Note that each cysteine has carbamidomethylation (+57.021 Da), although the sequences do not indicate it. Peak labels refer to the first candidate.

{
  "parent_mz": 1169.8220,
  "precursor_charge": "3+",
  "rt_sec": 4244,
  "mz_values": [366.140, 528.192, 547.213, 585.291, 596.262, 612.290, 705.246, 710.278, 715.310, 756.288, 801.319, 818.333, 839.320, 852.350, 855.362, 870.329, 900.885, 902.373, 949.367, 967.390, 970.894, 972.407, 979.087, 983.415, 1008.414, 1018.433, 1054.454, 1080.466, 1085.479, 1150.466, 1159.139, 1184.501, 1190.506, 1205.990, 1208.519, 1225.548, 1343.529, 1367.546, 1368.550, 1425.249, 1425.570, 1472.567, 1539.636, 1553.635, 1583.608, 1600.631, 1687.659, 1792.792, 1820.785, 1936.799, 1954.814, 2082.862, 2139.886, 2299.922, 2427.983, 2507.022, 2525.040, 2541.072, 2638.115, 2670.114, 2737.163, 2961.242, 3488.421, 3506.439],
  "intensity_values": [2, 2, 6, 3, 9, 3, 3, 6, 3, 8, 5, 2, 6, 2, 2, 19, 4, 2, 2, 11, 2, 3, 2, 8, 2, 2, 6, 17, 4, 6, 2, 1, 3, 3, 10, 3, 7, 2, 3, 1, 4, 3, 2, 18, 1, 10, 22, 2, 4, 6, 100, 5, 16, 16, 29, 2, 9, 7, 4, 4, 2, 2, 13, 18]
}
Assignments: 547.213 b_5, 596.262 y_4, 710.278 b_6, 756.288 y_5, 839.320 b_7, 870.329 y_6, 900.885 y_15++, 949.367 b_8-H2O, 967.390 b_8, 983.415 y_7, 1054.454 y_8, 1080.466 b_9, 1150.466 y_20++, 1190.506 b_10-H2O, 1205.990 y_21-NH3++, 1208.519 b_10, 1343.529 y_10, 1368.550 b_11, 1425.570 b_12, 1472.567 y_11, 1553.635 b_13, 1583.608 y_13-NH3, 1600.631 y_13, 1687.659 y_14, 1792.792 a_16, 1820.785 b_16, 1936.799 y_17-H2O, 1954.814 y_17, 2082.862 y_18, 2139.886 y_19, 2299.922 y_20, 2427.983 y_21, 2507.022 b_23-H2O, 2525.040 b_23, 2541.072 y_22, 2638.115 b_24, 2961.242 y_25
Call: CTVADYEQIQCGQPGISGAECEAINCCFNR
Assignment confidence: high
Other possibilities: none close
Elemental formula: C141H219N43O52S5 | Calculated mass: 3506.4418 Da | Explained intensity: 81% | Cleavages seen: 19 of 29 | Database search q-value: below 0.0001 | Measured neutral mass: 3506.444 Da | Residues whose order the peaks leave open: C1-D5, P14-G15, G18-A19, C21-E22, C27-R30

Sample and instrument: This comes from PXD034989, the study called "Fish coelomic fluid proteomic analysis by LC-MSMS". The peptides result from digestion with trypsin. Measured on timsTOF Pro.